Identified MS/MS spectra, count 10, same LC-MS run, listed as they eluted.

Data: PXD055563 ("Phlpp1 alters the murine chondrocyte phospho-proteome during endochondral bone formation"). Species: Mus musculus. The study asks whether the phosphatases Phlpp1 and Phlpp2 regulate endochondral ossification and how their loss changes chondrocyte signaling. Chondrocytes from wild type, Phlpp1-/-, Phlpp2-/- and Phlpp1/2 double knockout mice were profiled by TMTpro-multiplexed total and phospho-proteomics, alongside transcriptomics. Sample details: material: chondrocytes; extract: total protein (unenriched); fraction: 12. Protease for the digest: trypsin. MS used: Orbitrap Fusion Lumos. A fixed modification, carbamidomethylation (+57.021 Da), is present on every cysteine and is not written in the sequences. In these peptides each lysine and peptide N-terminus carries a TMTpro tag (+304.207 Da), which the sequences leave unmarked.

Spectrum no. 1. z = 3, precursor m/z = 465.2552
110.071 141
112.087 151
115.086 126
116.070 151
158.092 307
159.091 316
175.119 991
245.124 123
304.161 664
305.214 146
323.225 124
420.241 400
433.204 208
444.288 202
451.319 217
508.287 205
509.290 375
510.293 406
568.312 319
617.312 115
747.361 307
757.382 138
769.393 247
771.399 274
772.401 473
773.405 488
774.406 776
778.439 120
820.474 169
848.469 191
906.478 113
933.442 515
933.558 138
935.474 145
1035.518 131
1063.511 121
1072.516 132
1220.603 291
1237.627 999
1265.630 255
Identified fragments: 175.119 y(1), 304.161 y(2), 433.204 y(3), 747.361 y(6), 933.442 y(7), 848.469 b(4), 158.092 y(1)-NH3, 820.474 a(4), 112.087 immonium R-NH3, 159.091 immonium W, 305.214 cleaved tag
Candidate: RWNSIEER
Probability correct: 0.99
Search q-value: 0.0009
Residues the ladder does not order: N3-S4

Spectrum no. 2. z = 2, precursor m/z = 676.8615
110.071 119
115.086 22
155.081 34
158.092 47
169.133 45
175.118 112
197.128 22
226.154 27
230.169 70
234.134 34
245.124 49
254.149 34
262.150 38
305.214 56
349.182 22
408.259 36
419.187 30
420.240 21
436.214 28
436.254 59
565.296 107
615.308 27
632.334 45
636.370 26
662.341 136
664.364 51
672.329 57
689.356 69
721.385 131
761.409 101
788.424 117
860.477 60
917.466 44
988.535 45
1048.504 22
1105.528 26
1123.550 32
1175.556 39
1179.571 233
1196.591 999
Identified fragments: 175.118 y(1), 262.150 y(2), 349.182 y(3), 436.214 y(4), 632.334 y(6), 689.356 y(7), 788.424 y(8), 917.466 y(9), 436.254 b(1), 565.296 b(2), 664.364 b(3), 721.385 b(4), 158.092 y(1)-NH3, 245.124 y(2)-NH3, 419.187 y(4)-NH3, 615.308 y(6)-NH3, 672.329 y(7)-NH3, 408.259 a(1), 636.370 a(3), 254.149 int(VGP), 305.214 cleaved tag
Candidate: MEVGPVSSSR
Probability correct: 0.99
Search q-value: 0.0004
Residues the ladder does not order: P5-V6

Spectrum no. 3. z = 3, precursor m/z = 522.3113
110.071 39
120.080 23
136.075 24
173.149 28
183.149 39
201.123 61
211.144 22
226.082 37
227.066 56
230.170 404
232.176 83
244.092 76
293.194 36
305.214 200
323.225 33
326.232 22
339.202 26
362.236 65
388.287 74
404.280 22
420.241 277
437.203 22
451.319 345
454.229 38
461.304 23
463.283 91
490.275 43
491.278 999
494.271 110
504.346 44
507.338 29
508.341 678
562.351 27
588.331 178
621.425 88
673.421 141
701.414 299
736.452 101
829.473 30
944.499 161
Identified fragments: 451.319 y(1), 508.341 y(2), 621.425 y(3), 736.452 y(4), 420.241 b(1), 491.278 b(2), 588.331 b(3), 701.414 b(4), 829.473 b(5), 944.499 b(6), 463.283 a(2), 673.421 a(4), 183.149 int(PL-CO), 211.144 int(PL), 244.092 int(QD), 339.202 int(PLQ), 454.229 int(PLQD), 305.214 cleaved tag
Candidate: DAPLQDIGK
Probability correct: 0.99
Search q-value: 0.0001
Residues the ladder does not order: none

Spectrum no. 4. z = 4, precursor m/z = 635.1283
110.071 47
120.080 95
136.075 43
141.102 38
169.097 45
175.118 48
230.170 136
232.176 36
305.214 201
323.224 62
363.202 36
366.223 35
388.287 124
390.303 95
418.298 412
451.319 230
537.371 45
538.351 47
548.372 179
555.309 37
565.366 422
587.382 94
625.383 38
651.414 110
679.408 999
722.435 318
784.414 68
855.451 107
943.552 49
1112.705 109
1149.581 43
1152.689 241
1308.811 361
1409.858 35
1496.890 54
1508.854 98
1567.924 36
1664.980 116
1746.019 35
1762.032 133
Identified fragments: 451.319 y(1), 538.351 y(2), 625.383 y(3), 722.435 y(4), 1308.811 y(7), 1409.858 y(8), 1496.890 y(9), 1567.924 y(10), 1664.980 y(11), 1762.032 y(12), 418.298 b(1), 565.366 b(2), 679.408 b(3), 390.303 a(1), 537.371 a(2), 651.414 a(3), 141.102 int(PA-CO), 169.097 int(PA), 363.202 int(PPPA), 587.382 int(PGK), 120.080 immonium F, 305.214 cleaved tag
Candidate: LFNPPPASTPGKPSSK
Probability correct: 0.99
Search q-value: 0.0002
Residues the ladder does not order: P10-K12

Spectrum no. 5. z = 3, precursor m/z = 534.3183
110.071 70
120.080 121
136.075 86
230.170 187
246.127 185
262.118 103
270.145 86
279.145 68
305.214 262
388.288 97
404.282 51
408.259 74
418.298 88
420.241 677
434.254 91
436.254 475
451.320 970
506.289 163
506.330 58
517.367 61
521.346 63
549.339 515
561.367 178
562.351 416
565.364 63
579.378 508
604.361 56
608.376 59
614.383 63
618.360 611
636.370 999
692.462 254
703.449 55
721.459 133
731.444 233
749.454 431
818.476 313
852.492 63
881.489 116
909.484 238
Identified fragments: 451.320 y(1), 579.378 y(2), 692.462 y(3), 852.492 y(4), 436.254 b(1), 549.339 b(2), 636.370 b(3), 749.454 b(4), 909.484 b(5), 561.367 y(2)-H2O, 562.351 y(2)-NH3, 618.360 b(3)-H2O, 731.444 b(4)-H2O, 408.259 a(1), 521.346 a(2), 608.376 a(3), 721.459 a(4), 881.489 a(5), 305.214 cleaved tag
Candidate: MISLCLQK
Probability correct: 0.99
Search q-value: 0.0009
Residues the ladder does not order: none

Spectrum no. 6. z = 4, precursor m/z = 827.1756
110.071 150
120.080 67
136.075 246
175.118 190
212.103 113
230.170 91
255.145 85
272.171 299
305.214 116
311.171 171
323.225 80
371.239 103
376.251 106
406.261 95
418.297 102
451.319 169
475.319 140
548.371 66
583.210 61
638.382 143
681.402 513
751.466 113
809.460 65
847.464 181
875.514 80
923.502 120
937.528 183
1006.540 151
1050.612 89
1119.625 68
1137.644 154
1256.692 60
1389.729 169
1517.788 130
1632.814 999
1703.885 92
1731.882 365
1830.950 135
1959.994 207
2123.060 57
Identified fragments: 175.118 y(1), 272.171 y(2), 371.239 y(3), 681.402 y(6), 809.460 y(7), 923.502 y(8), 376.251 b(1), 475.319 b(2), 638.382 b(3), 751.466 b(4), 937.528 b(6), 1050.612 b(7), 1137.644 b(8), 1389.729 b(10), 1517.788 b(11), 1632.814 b(12), 1731.882 b(13), 1830.950 b(14), 1959.994 b(15), 2123.060 b(16), 255.145 y(2)-NH3, 1006.540 y(9)-CH4SO, 1119.625 b(8)-H2O, 1256.692 b(9)-H2O, 1703.885 a(13), 212.103 int(PN), 311.171 int(PNV), 110.071 immonium H, 136.075 immonium Y, 305.214 cleaved tag
Candidate: AVYLGELSHDQDVVEYIM[Oxidation]NQPNVVPR
Probability correct: 0.99
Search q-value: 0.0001
Residues the ladder does not order: G5-E6, H9-D10, I17-M18, P21-V23

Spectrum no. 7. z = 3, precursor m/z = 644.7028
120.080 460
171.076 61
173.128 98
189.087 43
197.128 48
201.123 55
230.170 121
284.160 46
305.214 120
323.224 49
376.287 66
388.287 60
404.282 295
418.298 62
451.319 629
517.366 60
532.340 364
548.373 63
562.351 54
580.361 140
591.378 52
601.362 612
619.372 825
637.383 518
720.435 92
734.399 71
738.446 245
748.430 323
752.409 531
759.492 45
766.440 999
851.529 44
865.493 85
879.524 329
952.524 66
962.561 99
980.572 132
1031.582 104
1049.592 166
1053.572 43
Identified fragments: 451.319 y(1), 580.361 y(2), 637.383 y(3), 752.409 y(4), 865.493 y(5), 952.524 y(6), 1053.572 y(7), 404.282 b(1), 532.340 b(2), 619.372 b(3), 766.440 b(4), 879.524 b(5), 980.572 b(6), 562.351 y(2)-H2O, 734.399 y(4)-H2O, 601.362 b(3)-H2O, 748.430 b(4)-H2O, 962.561 b(6)-H2O, 1049.592 b(7)-H2O, 376.287 a(1), 591.378 a(3), 738.446 a(4), 851.529 a(5), 171.076 int(TS-H2O), 173.128 int(SL-CO), 189.087 int(TS), 201.123 int(SL), 120.080 immonium F, 305.214 cleaved tag
Candidate: VQSFLTSLDGEK
Probability correct: 0.99
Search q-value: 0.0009
Residues the ladder does not order: none

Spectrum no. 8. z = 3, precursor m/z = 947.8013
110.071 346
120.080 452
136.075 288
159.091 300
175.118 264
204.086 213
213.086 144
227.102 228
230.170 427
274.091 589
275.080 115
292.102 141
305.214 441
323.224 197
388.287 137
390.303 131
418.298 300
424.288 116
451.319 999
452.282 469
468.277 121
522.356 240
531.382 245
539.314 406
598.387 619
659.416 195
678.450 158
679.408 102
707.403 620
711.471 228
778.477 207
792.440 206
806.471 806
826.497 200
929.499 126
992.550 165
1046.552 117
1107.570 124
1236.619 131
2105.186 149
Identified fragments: 451.319 y(1), 598.387 y(2), 711.471 y(3), 826.497 y(4), 452.282 b(1), 539.314 b(2), 707.403 b(4), 806.471 b(5), 992.550 b(6), 1107.570 b(7), 1236.619 b(8), 424.288 a(1), 679.408 a(4), 778.477 a(5), 275.080 int(CN), 120.080 immonium F, 159.091 immonium W, 305.214 cleaved tag
Candidate: FSPAVWDETCNCMLDIFK
Probability correct: 0.99
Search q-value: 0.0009
Residues the ladder does not order: P3-A4, T9-L14

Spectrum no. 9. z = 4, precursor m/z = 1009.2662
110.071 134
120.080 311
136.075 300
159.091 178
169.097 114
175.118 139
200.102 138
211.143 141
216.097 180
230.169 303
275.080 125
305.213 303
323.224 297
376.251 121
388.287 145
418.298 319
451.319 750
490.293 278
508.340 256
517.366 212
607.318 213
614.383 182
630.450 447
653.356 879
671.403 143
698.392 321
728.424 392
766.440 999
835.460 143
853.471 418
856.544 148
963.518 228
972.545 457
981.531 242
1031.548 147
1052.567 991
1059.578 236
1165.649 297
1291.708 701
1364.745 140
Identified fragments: 451.319 y(1), 614.383 y(2), 671.403 y(3), 728.424 y(4), 972.545 y(6), 1059.578 y(7), 376.251 b(1), 490.293 b(2), 653.356 b(3), 766.440 b(4), 853.471 b(5), 981.531 b(6), 1052.567 b(7), 1165.649 b(8), 1364.745 b(10), 835.460 b(5)-H2O, 963.518 b(6)-H2O, 200.102 int(QA), 216.097 int(SQ), 275.080 int(NC), 120.080 immonium F, 136.075 immonium Y, 159.091 immonium W, 305.213 cleaved tag
Candidate: ANYLSQALQAGTVWINCYDVFGAQSPFGGYK
Probability correct: 0.99
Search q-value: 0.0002
Residues the ladder does not order: Q9-A10, G11-Q24, P26-F27

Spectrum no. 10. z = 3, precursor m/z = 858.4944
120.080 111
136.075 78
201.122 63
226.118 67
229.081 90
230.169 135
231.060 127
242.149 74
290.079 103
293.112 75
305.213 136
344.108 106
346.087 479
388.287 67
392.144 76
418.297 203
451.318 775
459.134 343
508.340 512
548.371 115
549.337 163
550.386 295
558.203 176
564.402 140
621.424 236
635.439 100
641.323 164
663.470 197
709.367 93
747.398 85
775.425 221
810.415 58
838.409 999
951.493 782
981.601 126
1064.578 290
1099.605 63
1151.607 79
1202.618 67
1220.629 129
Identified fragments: 451.318 y(1), 550.386 y(2), 663.470 y(3), 981.601 y(6), 418.297 b(1), 549.337 b(2), 709.367 b(3), 838.409 b(4), 951.493 b(5), 1064.578 b(6), 1151.607 b(7), 1220.629 b(8)-H2O, 810.415 a(4), 201.122 int(LS), 242.149 int(LQ), 290.079 int(CE), 120.080 immonium F, 305.213 cleaved tag
Candidate: IMCEILSSLQIGNFLVK
Probability correct: 0.99
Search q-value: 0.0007
Residues the ladder does not order: S8-I11, G12-F14